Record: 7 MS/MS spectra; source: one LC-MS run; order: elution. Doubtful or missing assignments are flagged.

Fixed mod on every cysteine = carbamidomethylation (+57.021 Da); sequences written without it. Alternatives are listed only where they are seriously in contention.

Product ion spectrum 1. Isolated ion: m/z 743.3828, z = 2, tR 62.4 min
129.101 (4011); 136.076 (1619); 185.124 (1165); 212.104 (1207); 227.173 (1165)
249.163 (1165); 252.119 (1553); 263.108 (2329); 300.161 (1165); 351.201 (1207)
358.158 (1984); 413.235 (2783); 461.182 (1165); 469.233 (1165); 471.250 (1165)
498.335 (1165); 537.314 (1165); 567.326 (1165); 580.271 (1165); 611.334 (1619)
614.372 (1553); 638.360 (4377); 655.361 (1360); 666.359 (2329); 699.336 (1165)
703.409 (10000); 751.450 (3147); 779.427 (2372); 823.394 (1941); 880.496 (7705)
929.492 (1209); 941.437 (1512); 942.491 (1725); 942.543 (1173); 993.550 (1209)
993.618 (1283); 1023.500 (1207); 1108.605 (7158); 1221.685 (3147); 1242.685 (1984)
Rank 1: none found

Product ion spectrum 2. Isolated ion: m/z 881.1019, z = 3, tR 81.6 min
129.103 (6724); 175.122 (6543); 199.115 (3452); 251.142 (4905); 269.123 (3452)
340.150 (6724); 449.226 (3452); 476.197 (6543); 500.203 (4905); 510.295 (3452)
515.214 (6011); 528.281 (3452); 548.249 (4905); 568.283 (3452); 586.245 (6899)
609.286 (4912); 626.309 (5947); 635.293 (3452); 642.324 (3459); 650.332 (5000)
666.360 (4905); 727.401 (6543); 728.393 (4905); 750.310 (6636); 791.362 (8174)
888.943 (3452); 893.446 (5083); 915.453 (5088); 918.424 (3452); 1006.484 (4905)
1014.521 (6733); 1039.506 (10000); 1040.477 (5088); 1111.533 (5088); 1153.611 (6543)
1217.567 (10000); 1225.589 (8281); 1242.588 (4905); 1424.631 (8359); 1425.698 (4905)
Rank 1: unassigned

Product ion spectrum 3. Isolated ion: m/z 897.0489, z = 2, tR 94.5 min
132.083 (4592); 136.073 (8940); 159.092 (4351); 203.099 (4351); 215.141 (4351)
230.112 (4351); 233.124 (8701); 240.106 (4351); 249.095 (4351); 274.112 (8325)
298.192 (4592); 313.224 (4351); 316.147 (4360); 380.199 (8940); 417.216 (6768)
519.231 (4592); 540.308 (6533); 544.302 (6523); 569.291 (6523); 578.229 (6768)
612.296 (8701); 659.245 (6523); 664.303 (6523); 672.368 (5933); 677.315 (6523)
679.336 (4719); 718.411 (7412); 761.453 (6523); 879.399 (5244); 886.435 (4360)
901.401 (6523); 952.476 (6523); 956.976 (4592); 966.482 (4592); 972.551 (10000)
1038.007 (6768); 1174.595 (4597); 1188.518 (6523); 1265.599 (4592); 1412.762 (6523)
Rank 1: unidentified

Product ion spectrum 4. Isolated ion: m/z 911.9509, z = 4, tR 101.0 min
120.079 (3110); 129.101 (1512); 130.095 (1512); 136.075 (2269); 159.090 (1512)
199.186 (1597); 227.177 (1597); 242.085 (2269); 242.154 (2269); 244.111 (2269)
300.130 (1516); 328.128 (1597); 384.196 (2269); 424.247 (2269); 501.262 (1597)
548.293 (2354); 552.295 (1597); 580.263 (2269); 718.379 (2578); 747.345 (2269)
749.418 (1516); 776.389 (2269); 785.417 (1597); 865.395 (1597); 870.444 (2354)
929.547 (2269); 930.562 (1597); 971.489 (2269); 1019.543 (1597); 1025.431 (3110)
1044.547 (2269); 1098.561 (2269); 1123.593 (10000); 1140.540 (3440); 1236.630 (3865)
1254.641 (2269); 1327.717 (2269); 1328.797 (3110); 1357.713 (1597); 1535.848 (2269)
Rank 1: not identified

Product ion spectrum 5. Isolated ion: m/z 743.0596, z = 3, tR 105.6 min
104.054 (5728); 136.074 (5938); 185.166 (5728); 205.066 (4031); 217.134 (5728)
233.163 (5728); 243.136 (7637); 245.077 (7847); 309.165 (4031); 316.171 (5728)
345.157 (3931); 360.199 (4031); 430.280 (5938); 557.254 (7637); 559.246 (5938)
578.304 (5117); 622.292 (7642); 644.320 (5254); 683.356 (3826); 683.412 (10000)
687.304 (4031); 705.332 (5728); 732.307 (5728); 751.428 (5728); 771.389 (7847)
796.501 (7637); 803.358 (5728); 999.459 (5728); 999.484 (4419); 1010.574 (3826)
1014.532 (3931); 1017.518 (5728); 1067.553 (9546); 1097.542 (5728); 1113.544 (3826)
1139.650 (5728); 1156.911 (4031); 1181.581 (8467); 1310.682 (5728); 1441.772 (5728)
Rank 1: no confident match

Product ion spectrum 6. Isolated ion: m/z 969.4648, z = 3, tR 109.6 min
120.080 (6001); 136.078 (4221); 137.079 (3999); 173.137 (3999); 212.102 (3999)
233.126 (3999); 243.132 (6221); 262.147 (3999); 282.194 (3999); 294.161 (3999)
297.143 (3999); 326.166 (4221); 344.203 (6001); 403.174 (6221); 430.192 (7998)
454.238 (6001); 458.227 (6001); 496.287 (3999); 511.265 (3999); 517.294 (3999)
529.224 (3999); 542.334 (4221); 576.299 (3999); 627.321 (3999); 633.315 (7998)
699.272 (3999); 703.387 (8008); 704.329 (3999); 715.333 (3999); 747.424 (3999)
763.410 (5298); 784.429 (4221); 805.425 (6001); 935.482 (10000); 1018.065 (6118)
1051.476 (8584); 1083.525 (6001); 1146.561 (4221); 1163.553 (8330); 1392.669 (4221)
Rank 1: no reliable match

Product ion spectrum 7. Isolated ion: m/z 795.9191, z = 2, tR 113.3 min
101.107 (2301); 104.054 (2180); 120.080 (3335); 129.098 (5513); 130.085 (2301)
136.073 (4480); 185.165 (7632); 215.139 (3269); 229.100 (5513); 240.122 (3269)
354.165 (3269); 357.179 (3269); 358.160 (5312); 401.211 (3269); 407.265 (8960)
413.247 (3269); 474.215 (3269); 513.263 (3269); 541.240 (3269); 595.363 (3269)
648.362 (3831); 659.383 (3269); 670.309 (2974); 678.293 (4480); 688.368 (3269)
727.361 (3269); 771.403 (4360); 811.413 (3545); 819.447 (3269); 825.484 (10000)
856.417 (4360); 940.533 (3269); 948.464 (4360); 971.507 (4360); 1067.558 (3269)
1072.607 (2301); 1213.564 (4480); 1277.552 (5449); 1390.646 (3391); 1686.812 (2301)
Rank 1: unknown

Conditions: Sample organism: Cyprinus carpio. Sample conditions: material: skin mucus; treatment: Ichthyophthirius multifiliis exposure by cohabitation; time: 1 day post-exposure; group: exposed 1 day. The digest was prepared with trypsin. Instrument = TripleTOF 5600.